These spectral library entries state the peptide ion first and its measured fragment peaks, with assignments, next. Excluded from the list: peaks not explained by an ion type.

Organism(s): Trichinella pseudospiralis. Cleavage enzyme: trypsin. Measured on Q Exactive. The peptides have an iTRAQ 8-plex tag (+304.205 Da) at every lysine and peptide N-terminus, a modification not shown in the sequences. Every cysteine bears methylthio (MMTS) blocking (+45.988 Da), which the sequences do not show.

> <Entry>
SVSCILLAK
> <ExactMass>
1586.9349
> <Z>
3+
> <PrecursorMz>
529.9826
       m/z     height annotation
   199.180       13.4  int IL-28
   227.175        6.3     int IL
   305.207       14.0 intact tag
   392.239       27.9         b1
   451.312       73.6         y1
   463.313        7.2         a2
   473.296        6.3      b2-18
   491.308       23.8         b2
   522.350       87.6         y2
   560.328       46.8      b3-18
   578.339       45.7         b3
   635.433       34.5         y3
   699.339       17.8         a4
   709.323       21.6      b4-18
   727.335      100.0         b4
   748.516        9.6         y4
   812.427       13.4         a5
   840.418       58.3         b5
   953.500       24.6         b6
How sure: high

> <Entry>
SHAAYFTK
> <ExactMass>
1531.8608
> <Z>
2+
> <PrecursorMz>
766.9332
       m/z     height annotation
   110.071       61.7     imm(H)
   136.075       15.6     imm(Y)
   305.207       67.8 intact tag
   336.188       15.6       b4^2
   392.237       84.1         b1
   451.313      100.0         y1
   501.301       49.0         a2
   511.287       40.5      b2-18
   529.299       62.0         b2
   552.360       37.0         y2
   600.334       77.2         b3
   643.373       12.5         a4
   671.370       96.0         b4
   699.426       37.0         y3
   834.431       49.0         b5
   862.498       31.9         y4
   933.527       40.8         y5
   981.504       51.7         b6
  1004.558       18.5         y6
How sure: high

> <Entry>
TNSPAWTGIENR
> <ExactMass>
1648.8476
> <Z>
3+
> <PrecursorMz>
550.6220
       m/z     height annotation
   112.087        3.0  imm(R-17)
   141.102        9.8  int PA-28
   143.118        3.1  int GI-28
   158.092        8.5      y1-17
   159.092      100.0     imm(W)
   169.097        3.5     int PA
   171.113        3.0     int GI
   175.119       16.8         y1
   272.135        9.5      y2-17
   289.162       27.6         y2
   406.255       10.1         b1
   418.203       11.3         y3
   502.283        3.7      b2-18
   520.298       28.3         b2
   531.287        7.5         y4
   571.289        2.5      y5-17
   579.335        8.4         a3
   588.310       47.1         y5
   607.328       36.3         b3
   686.375        2.9      b4-18
   689.356       39.1         y6
   775.419       29.7         b5
   875.445       14.1         y7
   946.473        7.7         y8
  1043.531        3.9         y9
How sure: high

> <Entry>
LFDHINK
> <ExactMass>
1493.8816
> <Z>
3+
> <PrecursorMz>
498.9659
       m/z     height annotation
   110.071      100.0     imm(H)
   223.154        2.2  int HI-28
   225.098        3.5  int DH-28
   251.149        1.6     int HI
   253.092        3.7     int DH
   263.102        1.3     int FD
   305.207        9.4 intact tag
   390.297        2.1         a1
   409.226       16.0       b4^2
   418.291       16.4         b1
   451.313       14.6         y1
   537.358        1.4         a2
   548.330        1.8      y2-17
   565.357       26.0         b2
   678.441        4.1         y3
   680.387       46.1         b3
   817.445        4.4         b4
How sure: fairly high

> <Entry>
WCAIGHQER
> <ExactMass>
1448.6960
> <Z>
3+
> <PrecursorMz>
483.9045
       m/z     height annotation
   110.072       88.4     imm(H)
   112.087        6.0  imm(R-17)
   158.093       10.0      y1-17
   159.092       52.6     imm(W)
   167.093        9.2  int GH-28
   175.119       47.5         y1
   195.088       40.4     int GH
   266.125        5.6     int HQ
   285.142       25.8       y4^2
   304.161        6.8         y2
   313.654        8.9       y5^2
   323.146       25.9    int GHQ
   415.196        6.8      y3-17
   432.220       28.9         y3
   491.287       50.3         b1
   569.280       24.7         y4
   626.299      100.0         y5
   640.280       41.7         b2
   683.324        9.8         a3
   711.319       19.8         b3
   739.387       29.7         y6
   810.424        8.7         y7
   959.427        9.3         y8
How sure: high

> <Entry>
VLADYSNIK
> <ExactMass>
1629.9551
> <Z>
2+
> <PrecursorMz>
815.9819
       m/z     height annotation
   136.075       41.3     imm(Y)
   305.208       55.6 intact tag
   376.285       15.0         a1
   404.276      100.0         b1
   451.313       65.8         y1
   517.361       34.0         b2
   564.390        9.0         y2
   588.394       11.4         b3
   703.423       33.6         b4
   928.527        9.8         y5
  1067.556       14.0         b7
  1114.597        8.9         y7
  1180.650        5.1         b8
  1227.677       11.9         y8
How sure: high